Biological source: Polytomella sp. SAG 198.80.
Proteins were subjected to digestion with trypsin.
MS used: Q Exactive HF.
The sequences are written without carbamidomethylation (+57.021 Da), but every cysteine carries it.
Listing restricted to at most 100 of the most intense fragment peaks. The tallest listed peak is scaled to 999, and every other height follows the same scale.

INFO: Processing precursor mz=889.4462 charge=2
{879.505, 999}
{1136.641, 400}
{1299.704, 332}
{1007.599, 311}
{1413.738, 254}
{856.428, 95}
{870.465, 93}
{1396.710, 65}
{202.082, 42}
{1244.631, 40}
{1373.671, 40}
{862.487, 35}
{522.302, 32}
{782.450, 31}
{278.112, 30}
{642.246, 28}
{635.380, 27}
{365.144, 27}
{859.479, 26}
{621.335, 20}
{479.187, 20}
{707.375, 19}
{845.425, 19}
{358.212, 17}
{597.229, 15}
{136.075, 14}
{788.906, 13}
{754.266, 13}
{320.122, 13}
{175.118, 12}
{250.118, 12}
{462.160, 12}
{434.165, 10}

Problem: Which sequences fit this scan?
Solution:
* SNYNYEKPFLYLAR | 99%

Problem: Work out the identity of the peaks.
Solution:
m/z 175.118: y1
m/z 522.302: y4
m/z 635.380: y5
m/z 782.450: y6
m/z 879.505: y7
m/z 1007.599: y8
m/z 1136.641: y9
m/z 1299.704: y10
m/z 1413.738: y11
m/z 707.375: y11++
m/z 788.906: y12++
m/z 202.082: b2
m/z 365.144: b3
m/z 479.187: b4
m/z 642.246: b5
m/z 1396.710: y11-NH3
m/z 462.160: b4-NH3
m/z 754.266: b6-NH3
m/z 250.118: internal NY-CO
m/z 278.112: internal NY
m/z 358.212: internal PFL
m/z 136.075: imm. Y